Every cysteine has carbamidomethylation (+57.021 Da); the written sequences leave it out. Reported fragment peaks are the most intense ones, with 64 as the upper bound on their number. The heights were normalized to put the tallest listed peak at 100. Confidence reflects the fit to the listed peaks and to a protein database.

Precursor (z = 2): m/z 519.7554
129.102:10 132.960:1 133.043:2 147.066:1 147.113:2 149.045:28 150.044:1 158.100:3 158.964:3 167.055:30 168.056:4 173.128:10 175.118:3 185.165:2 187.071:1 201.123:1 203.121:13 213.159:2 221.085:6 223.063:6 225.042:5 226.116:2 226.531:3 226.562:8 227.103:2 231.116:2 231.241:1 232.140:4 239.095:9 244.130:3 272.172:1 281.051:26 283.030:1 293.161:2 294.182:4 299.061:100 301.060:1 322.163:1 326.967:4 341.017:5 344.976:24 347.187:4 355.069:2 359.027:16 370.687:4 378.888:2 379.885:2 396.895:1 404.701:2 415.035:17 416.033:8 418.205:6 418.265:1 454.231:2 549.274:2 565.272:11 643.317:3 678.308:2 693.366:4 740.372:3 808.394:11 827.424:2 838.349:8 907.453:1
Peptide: MVDKFGEGR
Certainty: 90%
PTMs: none
Formula: C44H71N13O14S
Theoretical neutral mass: 1037.4964 Da
Backbone bonds with an ion: 7 of 8
Neutral mass: 1037.496 Da
Stretches of unproven order: G6-E7
Fragment assignments: {"175.118": "y1", "232.140": "y2", "418.205": "y4", "565.272": "y5", "693.366": "y6", "347.187": "y6++", "808.394": "y7", "404.701": "y7++", "454.231": "y8++", "231.116": "b2", "203.121": "a2"}

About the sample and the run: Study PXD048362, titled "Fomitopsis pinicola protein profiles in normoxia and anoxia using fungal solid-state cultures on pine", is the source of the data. The origin of the sample is Fomitopsis pinicola. The proteins had been digested by trypsin. The instrument used was Orbitrap Exploris 480.